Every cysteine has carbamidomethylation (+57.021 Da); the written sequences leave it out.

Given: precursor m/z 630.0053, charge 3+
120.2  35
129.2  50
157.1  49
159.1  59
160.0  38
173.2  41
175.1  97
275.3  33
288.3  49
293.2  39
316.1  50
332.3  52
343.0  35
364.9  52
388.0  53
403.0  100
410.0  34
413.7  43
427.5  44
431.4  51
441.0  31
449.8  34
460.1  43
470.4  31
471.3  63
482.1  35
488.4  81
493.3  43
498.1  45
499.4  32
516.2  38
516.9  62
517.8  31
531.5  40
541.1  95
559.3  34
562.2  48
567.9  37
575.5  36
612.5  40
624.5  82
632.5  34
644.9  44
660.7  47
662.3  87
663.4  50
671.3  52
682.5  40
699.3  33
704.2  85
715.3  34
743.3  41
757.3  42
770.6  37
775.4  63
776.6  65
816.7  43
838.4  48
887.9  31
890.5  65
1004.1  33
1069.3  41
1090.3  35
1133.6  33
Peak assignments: 175.1: y1 +R, 288.3: y2 +L, 488.4: y4 +AE, 662.3: y6 +SS, 775.4: y7 +L, 890.5: y8 +D, 157.1: a2 or y1-18, 159.1: immonium W, 663.4: y6 13C
Peptide: ALQAMLAWLDLSSAELR
ID confidence: secure, 99%
Other candidates: nothing close
PTMs: none
Theoretical neutral mass: 1886.9924 Da
Bonds covered: 6 of 16
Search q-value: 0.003
Measured neutral mass: 1886.994 Da

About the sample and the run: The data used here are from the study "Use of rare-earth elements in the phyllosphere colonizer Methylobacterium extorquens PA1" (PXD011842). The sample was taken from Methylorubrum extorquens PA1. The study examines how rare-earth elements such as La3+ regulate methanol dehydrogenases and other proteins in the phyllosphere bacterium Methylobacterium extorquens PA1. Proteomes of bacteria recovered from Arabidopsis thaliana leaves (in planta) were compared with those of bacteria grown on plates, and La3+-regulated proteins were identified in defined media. Recorded for this sample: strain: PA1; material: bacterial cells. Proteolysis was carried out with trypsin. Acquisition details: instrument Orbitrap Fusion, fragmentation HCD. Fragment m/z values are accurate only to about 0.5.